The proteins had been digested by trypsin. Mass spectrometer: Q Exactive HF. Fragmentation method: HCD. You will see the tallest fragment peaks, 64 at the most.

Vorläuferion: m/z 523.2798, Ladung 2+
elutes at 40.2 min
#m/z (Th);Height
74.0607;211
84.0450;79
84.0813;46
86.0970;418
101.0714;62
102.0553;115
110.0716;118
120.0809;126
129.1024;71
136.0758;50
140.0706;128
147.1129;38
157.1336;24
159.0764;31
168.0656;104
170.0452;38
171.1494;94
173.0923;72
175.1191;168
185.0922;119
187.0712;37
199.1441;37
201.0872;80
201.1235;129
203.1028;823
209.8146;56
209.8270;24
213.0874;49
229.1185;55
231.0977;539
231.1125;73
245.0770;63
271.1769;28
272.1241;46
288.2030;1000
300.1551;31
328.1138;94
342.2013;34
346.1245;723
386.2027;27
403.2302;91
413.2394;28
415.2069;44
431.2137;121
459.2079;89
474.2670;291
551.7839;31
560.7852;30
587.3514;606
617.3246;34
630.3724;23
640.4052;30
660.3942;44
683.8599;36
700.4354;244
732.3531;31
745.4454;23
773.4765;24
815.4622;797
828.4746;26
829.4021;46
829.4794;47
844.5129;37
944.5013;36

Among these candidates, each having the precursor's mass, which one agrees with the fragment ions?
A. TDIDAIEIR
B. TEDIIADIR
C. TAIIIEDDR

Best fit: B

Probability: 0.99
What each peak is: 74.0607 (a1+) | 84.0450 (Imm-E-H2O) | 86.0970 (Imm-L/I) | 102.0553 (Imm-E) | 159.0764 (internal-AD-CO) | 175.1191 (y1+) | 187.0712 (internal-AD) | 201.1235 (internal-DI-CO) | 203.1028 (a2+) | 213.0874 (b2-H2O+) | 229.1185 (internal-DI) | 231.0977 (b2+) | 245.0770 (internal-ED) | 271.1769 (y2-NH3+) | 288.2030 (y2+) | 300.1551 (internal-IAD) | 328.1138 (b3-H2O+) | 342.2013 (internal-DII) | 346.1245 (b3+) | 386.2027 (y3-NH3+) | 403.2302 (y3+) | 413.2394 (internal-DIIA) | 431.2137 (a4+) | 459.2079 (b4+) | 474.2670 (y4+) | 587.3514 (y5+) | 700.4354 (y6+) | 815.4622 (y7+) | 944.5013 (y8+)
Probably co-isolated: VKIEVAVPDDVVER (3+, m/z 523.29): 617.3246 (y5+) | 640.4052 (b6+) | 732.3531 (y6+) | 829.4021 (y7+)